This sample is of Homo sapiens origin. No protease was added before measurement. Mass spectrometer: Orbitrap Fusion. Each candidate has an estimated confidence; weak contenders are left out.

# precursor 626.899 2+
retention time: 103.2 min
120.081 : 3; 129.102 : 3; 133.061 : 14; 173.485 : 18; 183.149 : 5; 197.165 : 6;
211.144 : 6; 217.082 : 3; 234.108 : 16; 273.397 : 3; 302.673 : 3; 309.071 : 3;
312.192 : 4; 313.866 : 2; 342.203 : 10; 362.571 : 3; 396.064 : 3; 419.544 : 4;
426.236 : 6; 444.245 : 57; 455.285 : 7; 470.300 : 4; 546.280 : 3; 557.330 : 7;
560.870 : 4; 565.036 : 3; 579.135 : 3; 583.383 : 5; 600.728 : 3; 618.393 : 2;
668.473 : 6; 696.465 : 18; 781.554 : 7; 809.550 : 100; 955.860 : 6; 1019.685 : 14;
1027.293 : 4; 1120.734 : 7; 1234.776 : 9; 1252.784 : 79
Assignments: 133.061 is y1 +N | 234.108 is y2 +T | 444.245 is y4 +PL | 557.330 is y5 +I | 470.300 is b4 | 583.383 is b5 +L | 696.465 is b6 +L | 809.550 is b7 +I | 1019.685 is b9 +PL | 1120.734 is b10 +T | 560.870 is b10²⁺ | 217.082 is y2-NH3 | 426.236 is y4-H2O | 668.473 is a6 | 781.554 is a7 | 1252.784 is precursor | 183.149 is IP-CO internal | 211.144 is IP internal | 312.192 is PLT internal | 342.203 is ILD internal | 455.285 is ILDL internal
Top candidate: KILDLLIPLTN
Posterior probability: 99%
Close rivals: -
Theoretical neutral mass: 1251.7802 Da
Matched intensity: 82%
From protein: Ankyrin repeat and SOCS box protein 3 (ASB3, Q9Y575)
Species: Homo sapiens
Measured neutral mass: 1251.783 Da
Order not fixed by the main ion series: K1-D4, P8-L9